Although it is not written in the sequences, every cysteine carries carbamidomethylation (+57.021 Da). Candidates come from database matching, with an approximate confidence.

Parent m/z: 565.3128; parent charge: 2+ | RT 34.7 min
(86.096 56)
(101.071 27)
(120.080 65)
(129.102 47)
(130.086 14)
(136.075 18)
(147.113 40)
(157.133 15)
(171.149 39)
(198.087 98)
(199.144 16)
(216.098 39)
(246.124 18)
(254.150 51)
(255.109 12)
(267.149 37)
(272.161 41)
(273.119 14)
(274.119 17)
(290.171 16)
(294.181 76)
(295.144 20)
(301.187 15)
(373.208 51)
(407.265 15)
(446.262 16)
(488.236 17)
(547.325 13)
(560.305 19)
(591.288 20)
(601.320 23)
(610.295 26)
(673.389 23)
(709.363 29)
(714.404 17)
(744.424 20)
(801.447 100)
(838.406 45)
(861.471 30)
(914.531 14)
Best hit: GSALGALNGVE(me)K (90%)
PTMs: methylation on E11 | Elemental formula: C48H84N14O17 | Intensity explained: 43% | Backbone bonds with an ion: 8 of 11 | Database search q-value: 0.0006 | Protein: Elongation factor Tu (tuf, A0A2G9IHV0) | Protein's organism: Prevotella intermedia | Precursor neutral mass: 1128.611 Da | Residues the ladder does not order: G1-A3, G9-V10
Assignments: 86.096: immonium L/I | 129.102: y1-18 | 130.086: y1-17 | 147.113: y1 | 198.087: b3-18 | 216.098: b3 | 272.161: y2-18 | 290.171: y2 | 446.262: y4 | 560.305: y5 | 673.389: y6 | 744.424: y7 | 801.447: y8 | 914.531: y9

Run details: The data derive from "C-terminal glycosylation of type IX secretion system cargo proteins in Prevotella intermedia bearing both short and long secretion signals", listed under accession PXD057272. Taxonomy: Prevotella intermedia ATCC 25611 = DSM 20706. Sample details: strain: ATCC 25611; medium: brain-heart infusion and tryptic soy broth with hemin, vitamin K and cysteine; time: 24 h growth. Protease for the digest: trypsin. The instrument used was Orbitrap Fusion Lumos.